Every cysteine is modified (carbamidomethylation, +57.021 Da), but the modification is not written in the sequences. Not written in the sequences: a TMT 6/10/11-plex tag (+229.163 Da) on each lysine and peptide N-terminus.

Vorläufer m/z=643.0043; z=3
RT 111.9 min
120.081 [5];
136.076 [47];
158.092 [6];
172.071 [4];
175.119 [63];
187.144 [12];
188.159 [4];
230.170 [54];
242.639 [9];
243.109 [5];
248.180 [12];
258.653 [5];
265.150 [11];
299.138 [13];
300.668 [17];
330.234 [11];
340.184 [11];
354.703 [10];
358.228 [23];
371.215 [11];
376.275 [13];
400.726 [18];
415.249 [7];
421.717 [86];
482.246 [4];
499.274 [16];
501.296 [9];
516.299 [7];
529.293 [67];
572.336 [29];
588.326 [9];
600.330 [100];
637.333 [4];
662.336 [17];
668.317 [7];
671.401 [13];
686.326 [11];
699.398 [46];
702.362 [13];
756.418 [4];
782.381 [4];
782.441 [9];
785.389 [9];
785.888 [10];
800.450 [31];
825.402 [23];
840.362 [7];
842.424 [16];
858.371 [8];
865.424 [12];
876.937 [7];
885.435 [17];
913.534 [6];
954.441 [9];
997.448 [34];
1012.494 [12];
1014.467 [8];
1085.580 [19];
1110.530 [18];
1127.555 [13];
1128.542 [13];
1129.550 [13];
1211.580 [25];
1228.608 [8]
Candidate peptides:
1. QGNAVTLGDYYQGRR [near certain, 99%]
Chemical formula: C80[13C]4H132N25[15N]O26
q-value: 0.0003
Species: Homo sapiens
Measured neutral mass: 1925.991 Da
Identified fragments: imm. Y = 136.076 | y1-NH3 = 158.092 | int(GN) = 172.071 | y1 = 175.119 | intact tag = 230.170 | int(GNA) = 243.109 | y4++ = 258.653 | a1 = 330.234 | y5++ = 340.184 | b1 = 358.228 | y3-NH3 = 371.215 | b2 = 415.249 | y6++ = 421.717 | y4-NH3 = 499.274 | a3 = 501.296 | y4 = 516.299 | b3 = 529.293 | a4 = 572.336 | b4 = 600.330 | precursor-NH3+++ = 637.333 | y5-NH3 = 662.336 | a5 = 671.401 | b5 = 699.398 | b6-H2O = 782.441 | y14++ = 785.389 | y14++ 13C = 785.888 | b6 = 800.450 | y6-NH3 = 825.402 | y6 = 842.424 | b14++ = 876.937 | b7 = 913.534 | y8-NH3 = 997.448 | y8 = 1014.467 | b9 = 1085.580 | y9-NH3 = 1110.530 | y9 = 1127.555 | y10-NH3 = 1211.580 | y10 = 1228.608

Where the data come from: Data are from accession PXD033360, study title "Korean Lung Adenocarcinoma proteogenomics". The origin of the sample is Homo sapiens. Experimental condition: material: lung tissue; clinical group: never-smoker lung adenocarcinoma without EGFR or ALK alteration; extract: tryptic peptides, high-pH reversed-phase fraction, global proteome; fraction: 11. For digestion, trypsin was used. Precursors were fragmented using HCD; instrument: Q Exactive.